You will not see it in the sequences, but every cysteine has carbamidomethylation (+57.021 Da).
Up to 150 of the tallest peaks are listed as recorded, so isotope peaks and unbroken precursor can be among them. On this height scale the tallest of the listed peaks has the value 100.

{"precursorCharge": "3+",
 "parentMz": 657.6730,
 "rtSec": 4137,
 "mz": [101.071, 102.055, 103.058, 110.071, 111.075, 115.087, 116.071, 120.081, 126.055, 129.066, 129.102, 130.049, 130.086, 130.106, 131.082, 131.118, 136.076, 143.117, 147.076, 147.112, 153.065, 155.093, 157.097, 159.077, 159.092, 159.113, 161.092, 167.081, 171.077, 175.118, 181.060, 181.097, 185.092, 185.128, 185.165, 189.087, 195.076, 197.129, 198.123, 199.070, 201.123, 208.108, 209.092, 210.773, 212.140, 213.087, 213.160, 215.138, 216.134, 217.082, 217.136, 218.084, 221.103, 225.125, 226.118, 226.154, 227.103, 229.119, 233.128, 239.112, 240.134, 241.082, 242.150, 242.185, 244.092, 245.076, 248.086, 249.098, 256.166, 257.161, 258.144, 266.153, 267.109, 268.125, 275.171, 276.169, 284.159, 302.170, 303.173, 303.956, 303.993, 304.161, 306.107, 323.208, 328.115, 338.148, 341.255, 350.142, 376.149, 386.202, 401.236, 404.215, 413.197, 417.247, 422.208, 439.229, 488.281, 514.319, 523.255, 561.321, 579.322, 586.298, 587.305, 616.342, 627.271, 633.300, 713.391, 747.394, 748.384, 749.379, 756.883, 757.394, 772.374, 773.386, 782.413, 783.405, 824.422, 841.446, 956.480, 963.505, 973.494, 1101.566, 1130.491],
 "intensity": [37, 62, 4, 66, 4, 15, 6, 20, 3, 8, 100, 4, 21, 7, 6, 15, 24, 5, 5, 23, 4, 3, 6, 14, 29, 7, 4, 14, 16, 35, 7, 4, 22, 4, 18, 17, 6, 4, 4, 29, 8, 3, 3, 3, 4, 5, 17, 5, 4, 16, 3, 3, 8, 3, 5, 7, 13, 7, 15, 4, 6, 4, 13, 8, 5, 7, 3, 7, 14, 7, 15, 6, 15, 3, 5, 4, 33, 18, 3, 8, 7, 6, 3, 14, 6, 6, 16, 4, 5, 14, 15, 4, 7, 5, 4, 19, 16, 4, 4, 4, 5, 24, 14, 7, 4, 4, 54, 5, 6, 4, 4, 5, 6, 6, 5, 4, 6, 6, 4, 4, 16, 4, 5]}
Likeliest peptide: TSLVIVESADDQPQALER (prob. 99%)
Calculated monoisotopic mass: 1969.9956 Da
Backbone bonds with an ion: 12 of 17
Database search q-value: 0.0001
Species: Felis catus
Stretches of unproven order: T1-S2, V6-D10
Ion assignments: y1 +R at 175.12, y2 +E at 304.16, y3 +L at 417.25, y4 +A at 488.28, y5 +Q at 616.34, y6 +P at 713.39, y7 +Q at 841.45, y8 +D at 956.48, b2 +TS at 189.09, b3 +L at 302.17, b4 +V at 401.24, b5 +I at 514.32, y7-NH3 at 824.42, b2-H2O at 171.08, b3-H2O at 284.16, a2 at 161.09, immonium Q at 101.07, immonium E at 102.06, immonium E M+1 at 103.06, b3 M+1 at 303.17

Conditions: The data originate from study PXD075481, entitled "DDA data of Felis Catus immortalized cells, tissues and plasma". The sample analysed here came from Felis catus. Experimental condition: material: brain tissue; health: healthy. Protease: trypsin. Mass spectrometer Q Exactive HF, fragmentation HCD.